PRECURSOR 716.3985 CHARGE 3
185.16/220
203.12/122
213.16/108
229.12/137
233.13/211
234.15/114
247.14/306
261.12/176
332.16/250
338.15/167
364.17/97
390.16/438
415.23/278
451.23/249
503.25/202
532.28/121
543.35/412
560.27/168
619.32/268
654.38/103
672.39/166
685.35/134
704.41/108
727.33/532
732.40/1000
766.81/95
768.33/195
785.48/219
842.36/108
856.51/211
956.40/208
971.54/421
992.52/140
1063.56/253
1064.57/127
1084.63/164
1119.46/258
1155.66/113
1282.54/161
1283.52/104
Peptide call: AHELPALPYAIDALEPVISK (high, 99%)
Elemental formula: C100H159N23O29
Calculated mass: 2146.1674 Da
Precursor error: +2.9 ppm
Explained intensity: 65%
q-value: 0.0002
Neutral mass: 2146.174 Da
Residues whose order the peaks leave open: A1-E3, P5-A6, P16-I18, S19-K20
Peak assignments: internal VI-CO = 185.16, internal VI = 213.16, internal ID = 229.12, internal PY-CO = 233.13, y2 = 234.15, internal PY = 261.12, internal PYA = 332.16, b3 = 338.15, b8 2+ = 415.23, b4 = 451.23, b10 2+ = 532.28, y5 = 543.35, internal PYAID = 560.27, b6 = 619.32, y6-H2O = 654.38, y6 = 672.39, a7 = 704.41, b7 = 732.40, y7 = 785.48, y8 = 856.51, y9 = 971.54, b9 = 992.52, b10 = 1063.56, y10 = 1084.63, y11 = 1155.66

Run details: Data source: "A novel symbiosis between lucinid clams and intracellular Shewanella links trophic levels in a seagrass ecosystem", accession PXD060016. The sample: organism: Loripes orbiculatus with symbionts (Candidatus Thiodiazotropha taylori, Shewanella sp.); material: gill tissue; setting: intertidal seagrass sediment. The peptides come from proteins digested with trypsin. Instrument: Q Exactive HF (fragmentation by HCD).